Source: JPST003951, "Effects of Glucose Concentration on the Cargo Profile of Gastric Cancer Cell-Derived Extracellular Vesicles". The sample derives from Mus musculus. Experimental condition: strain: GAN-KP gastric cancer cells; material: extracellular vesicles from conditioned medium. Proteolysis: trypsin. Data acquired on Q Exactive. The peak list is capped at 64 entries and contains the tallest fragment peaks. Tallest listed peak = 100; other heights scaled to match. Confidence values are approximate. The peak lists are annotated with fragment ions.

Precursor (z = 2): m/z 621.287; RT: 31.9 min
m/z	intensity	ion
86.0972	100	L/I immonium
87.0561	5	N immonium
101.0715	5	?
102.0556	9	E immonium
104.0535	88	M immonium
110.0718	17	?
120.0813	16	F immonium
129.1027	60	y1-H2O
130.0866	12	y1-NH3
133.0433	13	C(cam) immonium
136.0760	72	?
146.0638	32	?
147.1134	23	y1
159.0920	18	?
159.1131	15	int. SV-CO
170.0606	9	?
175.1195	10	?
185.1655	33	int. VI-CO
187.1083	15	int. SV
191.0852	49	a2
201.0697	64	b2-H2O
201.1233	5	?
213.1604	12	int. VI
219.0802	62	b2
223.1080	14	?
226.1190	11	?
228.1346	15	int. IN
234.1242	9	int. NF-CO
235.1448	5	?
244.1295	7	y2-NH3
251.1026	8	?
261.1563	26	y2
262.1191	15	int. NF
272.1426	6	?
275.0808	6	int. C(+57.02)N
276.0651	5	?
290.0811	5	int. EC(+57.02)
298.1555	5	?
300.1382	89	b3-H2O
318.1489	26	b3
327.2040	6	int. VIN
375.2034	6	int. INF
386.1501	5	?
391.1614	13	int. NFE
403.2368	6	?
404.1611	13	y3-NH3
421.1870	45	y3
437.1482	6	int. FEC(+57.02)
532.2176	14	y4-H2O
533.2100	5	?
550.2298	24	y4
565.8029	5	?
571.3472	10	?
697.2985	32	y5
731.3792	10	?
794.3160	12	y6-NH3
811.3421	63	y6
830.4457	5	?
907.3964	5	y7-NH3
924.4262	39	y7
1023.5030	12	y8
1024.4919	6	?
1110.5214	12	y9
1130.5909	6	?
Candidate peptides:
- MSVINFEC(+57.02)NK 0.99
Elemental formula: C52H84N14O17S2
Share of listed intensity explained: 79%
Bond coverage: 9 of 9
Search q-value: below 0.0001
Protein's organism: Mus musculus
Neutral mass: 1240.559 Da